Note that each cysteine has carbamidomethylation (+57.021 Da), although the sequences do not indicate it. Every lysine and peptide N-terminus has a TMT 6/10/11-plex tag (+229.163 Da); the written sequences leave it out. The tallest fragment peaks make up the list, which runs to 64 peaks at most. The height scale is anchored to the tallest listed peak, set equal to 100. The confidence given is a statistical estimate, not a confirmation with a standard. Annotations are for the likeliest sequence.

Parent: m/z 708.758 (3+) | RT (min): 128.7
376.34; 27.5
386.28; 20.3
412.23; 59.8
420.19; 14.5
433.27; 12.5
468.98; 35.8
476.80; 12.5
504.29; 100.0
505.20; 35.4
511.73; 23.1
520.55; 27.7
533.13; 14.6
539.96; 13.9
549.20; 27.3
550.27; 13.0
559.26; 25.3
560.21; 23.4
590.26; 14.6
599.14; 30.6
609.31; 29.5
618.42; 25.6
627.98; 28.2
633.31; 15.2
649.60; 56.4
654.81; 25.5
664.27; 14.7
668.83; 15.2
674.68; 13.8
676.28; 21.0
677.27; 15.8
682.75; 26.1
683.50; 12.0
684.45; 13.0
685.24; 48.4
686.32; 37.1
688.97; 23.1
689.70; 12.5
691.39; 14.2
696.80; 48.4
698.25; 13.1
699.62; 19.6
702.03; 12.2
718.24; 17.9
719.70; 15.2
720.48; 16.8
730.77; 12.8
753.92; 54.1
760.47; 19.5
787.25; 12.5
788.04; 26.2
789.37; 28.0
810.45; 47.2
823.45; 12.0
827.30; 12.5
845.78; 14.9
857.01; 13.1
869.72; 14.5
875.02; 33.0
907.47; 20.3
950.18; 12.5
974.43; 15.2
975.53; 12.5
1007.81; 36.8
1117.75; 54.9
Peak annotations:
376.34	y1
618.42	y3
760.47	y5
907.47	y6
1117.75	y8
823.45	b6
412.23	b6++
468.98	b7++
1007.81	b8
504.29	b8++
753.92	b13++
810.45	b14++
875.02	b15++
Plausible peptides:
  ASQGIHLAPLFAALEK, probability 99%
Mods: only the fixed ones | Elemental formula: C93[13C]8H164N22[15N]2O25 | Backbone bonds with an ion: 8 of 15 | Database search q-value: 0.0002 | Protein match: E3 ubiquitin-protein ligase (PAPYR_5673, A0ABQ8UGX6) | Location: 595-610 | Organism: Paratrimastix pyriformis | Residues the ladder does not order: A1-H6, P9-L10

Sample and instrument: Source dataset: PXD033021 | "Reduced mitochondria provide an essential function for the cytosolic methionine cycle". Organism(s): Paratrimastix pyriformis. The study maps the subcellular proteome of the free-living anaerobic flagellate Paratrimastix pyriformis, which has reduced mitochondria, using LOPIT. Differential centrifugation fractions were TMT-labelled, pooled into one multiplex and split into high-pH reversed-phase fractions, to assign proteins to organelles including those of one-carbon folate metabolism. The sample: material: cells; tmt channels: differential centrifugation subcellular fractions (LOPIT). Digestion: trypsin. The fragmentation method was CID, and the measurements were made on Orbitrap Fusion. Fragment masses are of low resolution, good to about 0.5 m/z.